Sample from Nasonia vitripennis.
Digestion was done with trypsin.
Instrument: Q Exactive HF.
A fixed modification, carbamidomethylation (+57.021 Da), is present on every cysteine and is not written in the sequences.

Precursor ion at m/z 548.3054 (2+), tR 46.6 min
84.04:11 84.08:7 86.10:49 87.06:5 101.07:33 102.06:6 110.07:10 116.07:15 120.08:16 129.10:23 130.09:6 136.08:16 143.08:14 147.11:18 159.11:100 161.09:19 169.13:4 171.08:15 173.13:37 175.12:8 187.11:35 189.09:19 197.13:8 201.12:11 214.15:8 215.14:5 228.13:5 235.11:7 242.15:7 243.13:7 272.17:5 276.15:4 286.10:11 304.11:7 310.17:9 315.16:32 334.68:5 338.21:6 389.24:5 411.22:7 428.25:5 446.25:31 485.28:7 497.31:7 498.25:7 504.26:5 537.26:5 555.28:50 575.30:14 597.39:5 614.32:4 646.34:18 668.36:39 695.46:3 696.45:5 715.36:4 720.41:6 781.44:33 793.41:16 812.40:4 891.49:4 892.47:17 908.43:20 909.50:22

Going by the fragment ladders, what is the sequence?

Precursor: m/z 548.3054; charge: 2+; neutral mass: 1094.596 Da.

Stepping through the y ions from the C-terminus, beginning from water plus a proton (19.018):
y1 147.11: +128.09 = K
y2 310.17: +163.06 = Y
y3 411.22: +101.05 = T
y4 498.25: +87.03 = S
y5 555.28: +57.03 = G
y6 668.36: +113.08 = L/I
y7 781.44: +113.08 = L/I
y8 909.50: +128.06 = Q
MH+ exceeds the last y ion by 186.10, corresponding to a mass that would fit S + V

b ladder as read from the N-terminus, with a proton (1.007) as the base:
b2 187.11: +186.10 = a mass that would fit S + V
b3 315.16: +128.05 = Q
b4 428.25: +113.09 = L/I

These singly charged ions give only part of the sequence: (186.10 Da)QLLGSTYK. I and L are not distinguished.

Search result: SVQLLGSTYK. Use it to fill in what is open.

- SV: calculated 186.100, observed 186.10
The peptide's calculated mass is 1094.597 Da.

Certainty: 99%
Peaks accounted for:
y1 +K: 147.11
y2 +Y: 310.17
y3 +T: 411.22
y4 +S: 498.25
y5 +G: 555.28
y6 +L: 668.36
y6^2: 334.68
y7 +L: 781.44
y8 +Q: 909.50
b2 +SV: 187.11
b3 +Q: 315.16
b4 +L: 428.25
y1-H2O: 129.10
y1-NH3: 130.09
y5-H2O: 537.26
y8-H2O: 891.49
y8-NH3: 892.47
y8-H2O^2: 446.25
a2: 159.11
internal-QL-CO: 214.15
internal-VQ: 228.13
internal-QL: 242.15
Imm-Q-NH3: 84.04
Imm-K-NH3: 84.08
Imm-L/I: 86.10
Imm-Q: 101.07
Imm-Y: 136.08
Likely interfering peptide: STDFAADLEK, 2+, precursor 548.76. Ions: b2 189.09, y2 276.15, b3 304.11, y3 389.24, y4 504.26, y5 575.30, y6 646.34, y7 793.41, y8 908.43